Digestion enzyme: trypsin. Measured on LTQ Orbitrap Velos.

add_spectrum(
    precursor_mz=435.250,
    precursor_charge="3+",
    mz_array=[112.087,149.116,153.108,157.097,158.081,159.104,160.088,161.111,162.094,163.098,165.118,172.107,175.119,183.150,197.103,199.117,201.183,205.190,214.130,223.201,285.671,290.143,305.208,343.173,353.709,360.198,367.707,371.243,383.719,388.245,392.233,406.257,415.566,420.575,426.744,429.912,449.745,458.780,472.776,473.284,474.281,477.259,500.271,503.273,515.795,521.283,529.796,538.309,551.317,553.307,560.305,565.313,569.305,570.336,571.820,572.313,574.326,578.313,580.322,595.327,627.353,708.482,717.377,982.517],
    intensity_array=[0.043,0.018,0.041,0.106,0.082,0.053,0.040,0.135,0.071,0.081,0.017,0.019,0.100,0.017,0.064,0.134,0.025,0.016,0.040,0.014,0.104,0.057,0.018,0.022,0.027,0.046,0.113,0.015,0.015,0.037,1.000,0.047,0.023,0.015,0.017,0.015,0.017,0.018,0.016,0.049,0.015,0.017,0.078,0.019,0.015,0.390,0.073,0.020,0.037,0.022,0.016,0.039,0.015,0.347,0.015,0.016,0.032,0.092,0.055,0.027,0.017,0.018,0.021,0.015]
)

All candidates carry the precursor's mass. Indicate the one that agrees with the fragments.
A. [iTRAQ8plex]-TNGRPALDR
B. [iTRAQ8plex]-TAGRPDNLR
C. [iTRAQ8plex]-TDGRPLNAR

Candidate C.

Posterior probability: 0.99
Explained peaks: 112.087 [immonium R-NH3]; 175.119 [y1]; 214.130 [int(GR)]; 285.671 [y5++]; 343.173 [y3-NH3]; 360.198 [y3]; 367.707 [b4++]; 383.719 [y7-NH3++]; 392.233 [y7++]; 406.257 [b1]; 449.745 [y8++]; 472.776 [b6++]; 473.284 [y4]; 503.273 [b2-H2O]; 521.283 [b2]; 529.796 [b7++]; 553.307 [y5-NH3]; 560.305 [b3-H2O]; 565.313 [b8++]; 570.336 [y5]; 578.313 [b3]; 717.377 [b4-NH3]